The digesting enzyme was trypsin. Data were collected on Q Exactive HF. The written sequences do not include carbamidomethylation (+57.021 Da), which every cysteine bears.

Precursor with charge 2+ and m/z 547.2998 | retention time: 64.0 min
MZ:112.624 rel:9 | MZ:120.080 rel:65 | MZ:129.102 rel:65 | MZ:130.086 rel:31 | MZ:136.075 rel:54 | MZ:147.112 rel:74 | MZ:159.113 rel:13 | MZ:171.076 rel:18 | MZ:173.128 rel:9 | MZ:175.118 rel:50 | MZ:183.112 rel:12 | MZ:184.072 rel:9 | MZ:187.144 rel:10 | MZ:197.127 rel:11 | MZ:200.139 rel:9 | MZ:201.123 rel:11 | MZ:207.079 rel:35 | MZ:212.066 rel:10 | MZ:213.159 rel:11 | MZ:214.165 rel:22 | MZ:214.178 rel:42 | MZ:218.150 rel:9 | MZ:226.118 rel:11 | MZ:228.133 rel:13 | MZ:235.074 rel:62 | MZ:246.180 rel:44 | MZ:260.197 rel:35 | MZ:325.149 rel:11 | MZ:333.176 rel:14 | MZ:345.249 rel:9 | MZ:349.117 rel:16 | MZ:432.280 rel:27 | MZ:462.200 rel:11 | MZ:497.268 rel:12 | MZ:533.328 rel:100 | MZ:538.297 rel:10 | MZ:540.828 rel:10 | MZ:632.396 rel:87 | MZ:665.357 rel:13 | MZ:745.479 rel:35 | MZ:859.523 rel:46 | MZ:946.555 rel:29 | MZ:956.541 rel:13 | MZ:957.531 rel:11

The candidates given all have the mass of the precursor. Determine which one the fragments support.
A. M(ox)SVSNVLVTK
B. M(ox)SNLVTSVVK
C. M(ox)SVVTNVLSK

B, sequence M(ox)SNLVTSVVK. Matched b and y ions per candidate: 4 for A, 12 for B and 4 for C.

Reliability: high
Explained peaks:
147.112	y1
246.180	y2
345.249	y3
432.280	y4
533.328	y5
632.396	y6
745.479	y7
859.523	y8
946.555	y9
235.074	b2
349.117	b3
462.200	b4
129.102	y1-H2O
130.086	y1-NH3
171.076	b2-CH4SO
497.268	b5-CH4SO
207.079	a2
538.297	precursor-H2O++
173.128	int. VT-CO
183.112	int. VT-H2O
200.139	int. NL-CO
201.123	int. VT
213.159	int. LV
228.133	int. NL